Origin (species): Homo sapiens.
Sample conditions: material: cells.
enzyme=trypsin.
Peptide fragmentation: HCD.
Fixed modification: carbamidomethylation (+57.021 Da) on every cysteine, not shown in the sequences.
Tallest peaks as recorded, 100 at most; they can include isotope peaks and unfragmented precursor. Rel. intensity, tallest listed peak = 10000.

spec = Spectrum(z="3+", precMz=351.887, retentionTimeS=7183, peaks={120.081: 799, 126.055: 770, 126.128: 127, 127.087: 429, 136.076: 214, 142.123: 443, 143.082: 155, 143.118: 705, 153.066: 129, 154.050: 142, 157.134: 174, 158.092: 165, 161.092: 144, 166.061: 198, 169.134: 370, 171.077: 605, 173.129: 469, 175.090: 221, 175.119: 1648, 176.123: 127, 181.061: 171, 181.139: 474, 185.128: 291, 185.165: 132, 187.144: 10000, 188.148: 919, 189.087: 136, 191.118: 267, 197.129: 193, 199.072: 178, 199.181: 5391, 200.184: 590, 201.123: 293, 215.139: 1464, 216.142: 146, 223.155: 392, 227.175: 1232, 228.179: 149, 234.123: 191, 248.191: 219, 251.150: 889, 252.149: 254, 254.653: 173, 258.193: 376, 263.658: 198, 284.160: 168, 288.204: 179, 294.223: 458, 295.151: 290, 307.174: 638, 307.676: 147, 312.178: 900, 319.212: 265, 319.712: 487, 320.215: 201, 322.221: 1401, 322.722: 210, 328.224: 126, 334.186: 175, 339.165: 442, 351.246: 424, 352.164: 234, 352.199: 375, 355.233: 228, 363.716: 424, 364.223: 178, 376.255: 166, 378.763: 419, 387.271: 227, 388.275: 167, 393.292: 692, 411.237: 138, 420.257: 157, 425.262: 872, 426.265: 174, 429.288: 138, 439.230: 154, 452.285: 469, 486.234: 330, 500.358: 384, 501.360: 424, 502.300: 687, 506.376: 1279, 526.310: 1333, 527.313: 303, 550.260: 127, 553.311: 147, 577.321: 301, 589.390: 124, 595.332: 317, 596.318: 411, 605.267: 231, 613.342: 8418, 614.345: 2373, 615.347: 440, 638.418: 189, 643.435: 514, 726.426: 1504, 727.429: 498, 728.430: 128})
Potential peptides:
1. TLLISTLHR (near certain)
Modified residues: none | Calculated monoisotopic mass: 1052.6342 Da | Source protein: Prolow-density lipoprotein receptor-related protein 1 (LRP1, Q07954) | Residues: 3266-3274 | Measured neutral mass: 1052.639 Da
Interpreted peaks:
175.119 y1 +R
312.178 y2 +H
425.262 y3 +L
526.310 y4 +T
263.658 y4^2+
613.342 y5 +S
307.174 y5^2+
726.426 y6 +I
363.716 y6^2+
420.257 y7^2+ +L
215.139 b2 +TL
328.224 b3 +L
158.092 y1-NH3
295.151 y2-NH3
254.653 y4-H2O^2+
595.332 y5-H2O
596.318 y5-NH3
197.129 b2-H2O
187.144 a2
161.092 internal ST-CO
171.077 internal ST-H2O
173.129 internal IS-CO
189.087 internal ST
199.181 internal LL-CO
201.123 internal IS
223.155 internal LH-CO
227.175 internal LL
251.150 internal LH
334.186 internal TLH-H2O
352.199 internal TLH
439.230 internal STLH
176.123 y1 iso1
188.148 a2 iso1
200.184 internal LL-CO iso1
216.142 b2 iso1
228.179 internal LL iso1
307.676 y5^2+ iso1
426.265 y3 iso1
527.313 y4 iso1
614.345 y5 iso1
615.347 y5 iso2
727.429 y6 iso1
728.430 y6 iso2